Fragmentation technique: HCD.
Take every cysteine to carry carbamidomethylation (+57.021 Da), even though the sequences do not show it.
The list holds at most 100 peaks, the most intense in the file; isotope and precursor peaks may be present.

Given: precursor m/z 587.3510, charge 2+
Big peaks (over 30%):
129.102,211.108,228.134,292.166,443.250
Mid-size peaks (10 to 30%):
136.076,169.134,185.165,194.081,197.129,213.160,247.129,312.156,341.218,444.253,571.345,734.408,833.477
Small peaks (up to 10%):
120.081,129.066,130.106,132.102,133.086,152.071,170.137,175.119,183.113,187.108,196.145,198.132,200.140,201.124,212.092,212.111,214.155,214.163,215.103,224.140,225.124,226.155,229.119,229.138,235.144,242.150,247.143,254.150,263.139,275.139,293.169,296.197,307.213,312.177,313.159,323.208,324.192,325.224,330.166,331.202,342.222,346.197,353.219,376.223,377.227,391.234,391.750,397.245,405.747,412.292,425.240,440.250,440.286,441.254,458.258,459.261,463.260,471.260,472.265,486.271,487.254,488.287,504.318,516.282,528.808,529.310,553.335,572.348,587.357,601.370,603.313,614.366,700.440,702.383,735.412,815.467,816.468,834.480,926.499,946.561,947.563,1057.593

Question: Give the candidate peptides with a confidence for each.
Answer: VQIVYKPVDL, 99%

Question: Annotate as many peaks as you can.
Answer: 132.102 y1, 136.076 immonium Y, 169.134 PV-28 internal, 170.137 PV-28 internal isotope, 185.165 IV-28 internal, 187.108 VD-28 internal, 197.129 PV internal, 198.132 PV internal isotope, 200.140 a2, 211.108 b2-17, 212.111 b2-17 isotope, 213.160 IV internal, 214.155 QI-28 internal, 214.163 IV internal isotope, 215.103 VD internal, 226.155 KP internal, 228.134 b2, 229.119 y2-18, 229.138 b2 isotope, 235.144 VY-28 internal, 242.150 QI internal, 247.129 y2, 263.139 VY internal, 292.166 YK internal, 293.169 YK internal isotope, 312.156 PVD internal, 313.159 PVD internal isotope, 323.208 b3-18, 324.192 b3-17, 325.224 KPV internal, 341.218 b3, 342.222 b3 isotope, 346.197 y3, 376.223 IVY internal, 377.227 IVY internal isotope, 391.234 VYK internal, 405.747 b7-18^2+, 412.292 a4, 425.240 y4-18, 440.250 KPVD internal, 440.286 b4, 441.254 KPVD internal isotope, 443.250 y4, 444.253 y4 isotope, 488.287 VYKP internal, 504.318 IVYK internal, 528.808 y9-18^2+, 529.310 y9-18^2+ isotope, 553.335 y5-18, 571.345 y5, 572.348 y5 isotope, 734.408 y6, 735.412 y6 isotope, 815.467 y7-18, 816.468 y7-18 isotope, 833.477 y7, 834.480 y7 isotope, 946.561 y8, 947.563 y8 isotope, 1057.593 y9-17

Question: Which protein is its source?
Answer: Microtubule-associated protein tau (MAPT, P10636), residues 623 to 632.